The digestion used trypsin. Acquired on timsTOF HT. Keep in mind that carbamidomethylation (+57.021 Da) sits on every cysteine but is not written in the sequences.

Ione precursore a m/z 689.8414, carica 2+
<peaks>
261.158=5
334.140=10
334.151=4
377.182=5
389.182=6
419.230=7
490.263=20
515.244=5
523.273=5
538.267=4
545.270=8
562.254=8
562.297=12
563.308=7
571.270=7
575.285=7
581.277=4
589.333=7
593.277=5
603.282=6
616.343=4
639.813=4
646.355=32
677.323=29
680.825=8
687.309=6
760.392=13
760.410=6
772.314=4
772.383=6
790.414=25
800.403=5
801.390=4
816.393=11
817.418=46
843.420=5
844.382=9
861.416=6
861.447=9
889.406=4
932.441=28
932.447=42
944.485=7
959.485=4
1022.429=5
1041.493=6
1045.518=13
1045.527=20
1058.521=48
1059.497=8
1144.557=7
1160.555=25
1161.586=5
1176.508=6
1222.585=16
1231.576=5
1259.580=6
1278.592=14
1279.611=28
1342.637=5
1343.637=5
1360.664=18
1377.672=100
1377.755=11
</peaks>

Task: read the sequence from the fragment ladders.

For the precursor at m/z 689.8414 in charge state 2+, the neutral mass is 1377.668 Da.

The y series is read from the C-terminus and starts from water plus a proton (19.018):
y? 377.182: +358.164 = an unassigned stretch
y? 490.263: +113.081 = L/I
y? 589.333: +99.070 = V
y? 646.355: +57.022 = G
y? 760.392: +114.037 = N
y? 817.418: +57.026 = G
y? 932.441: +115.023 = D
y? 1045.527: +113.086 = L/I
y? 1160.555: +115.028 = D
y? 1231.576: +71.021 = A
From the end of the y ladder to the whole peptide (MH+): 147.10 = F

b ladder from the N-terminus, baseline proton = 1.007:
b? 334.140: +333.133 = maybe F + W, or M(+15.99) + W; order not shown
b? 562.254: +228.114 = maybe D + L/I, or E + V; order not shown
b? 889.406: +327.152 = an unassigned stretch

What the steps support is FADLDGNGVL[gap 358.164]; they leave the rest open. L stands for leucine or isoleucine, which have the same mass.

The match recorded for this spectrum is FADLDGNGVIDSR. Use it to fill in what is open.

358.164 Da is DSR, whose residues add up to 358.160.
The peptide's calculated mass is 1377.652 Da.

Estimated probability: 99%
What each peak is:
ion	m/z
b3	334.140
y3	377.182
y4	490.263
y10^2	523.273
b5	562.254
y5	589.333
y6	646.355
parent-18^2	680.825
y7	760.392
b8-18	772.314
y8-17	800.403
y8	817.418
a9	861.416
b9	889.406
y9	932.441
y10	1045.527
y11	1160.555
y12	1231.576